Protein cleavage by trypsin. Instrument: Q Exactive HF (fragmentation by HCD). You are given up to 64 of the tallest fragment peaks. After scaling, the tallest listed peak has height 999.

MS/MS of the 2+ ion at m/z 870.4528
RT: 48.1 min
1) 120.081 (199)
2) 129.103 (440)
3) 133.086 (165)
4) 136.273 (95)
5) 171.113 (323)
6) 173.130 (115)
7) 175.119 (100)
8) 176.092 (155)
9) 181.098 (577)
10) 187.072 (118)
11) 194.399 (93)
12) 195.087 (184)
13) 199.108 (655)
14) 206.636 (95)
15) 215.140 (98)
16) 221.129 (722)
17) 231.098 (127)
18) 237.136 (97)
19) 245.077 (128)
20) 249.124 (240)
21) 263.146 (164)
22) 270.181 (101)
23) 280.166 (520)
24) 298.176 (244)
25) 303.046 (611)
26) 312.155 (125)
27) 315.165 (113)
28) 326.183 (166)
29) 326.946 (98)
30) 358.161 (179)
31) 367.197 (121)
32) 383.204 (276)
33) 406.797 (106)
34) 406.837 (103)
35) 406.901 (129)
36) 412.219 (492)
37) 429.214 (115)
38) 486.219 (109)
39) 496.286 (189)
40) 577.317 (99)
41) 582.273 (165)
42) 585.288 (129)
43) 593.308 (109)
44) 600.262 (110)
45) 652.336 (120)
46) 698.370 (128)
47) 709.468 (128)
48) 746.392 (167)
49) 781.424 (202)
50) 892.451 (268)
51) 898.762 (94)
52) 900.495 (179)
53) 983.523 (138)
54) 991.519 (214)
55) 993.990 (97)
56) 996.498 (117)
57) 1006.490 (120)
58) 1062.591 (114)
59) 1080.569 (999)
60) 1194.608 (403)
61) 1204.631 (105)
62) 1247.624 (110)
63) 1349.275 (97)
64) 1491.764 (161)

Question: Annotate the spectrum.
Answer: y3 326.183, y4 383.204, y5 496.286, y8 781.424, y10 983.523, y11 1080.569, y12 1194.608, y15 1491.764, y15^2 746.392, b2 249.124, y2-H2O 171.113, b4-H2O 429.214, a2 221.129, int VIG 270.181, int PTV-H2O 280.166, int PTV 298.176, int TVN 315.165, int PTVN 412.219, int PTTGE 486.219, int PTTGEV 585.288, F immonium 120.081

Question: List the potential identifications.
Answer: {"TFPTVNPTTGEVIGHVA": "confident"}

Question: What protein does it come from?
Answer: Aldehyde dehydrogenase X, mitochondrial (ALDH1B1, P30837), residues 53 to 69.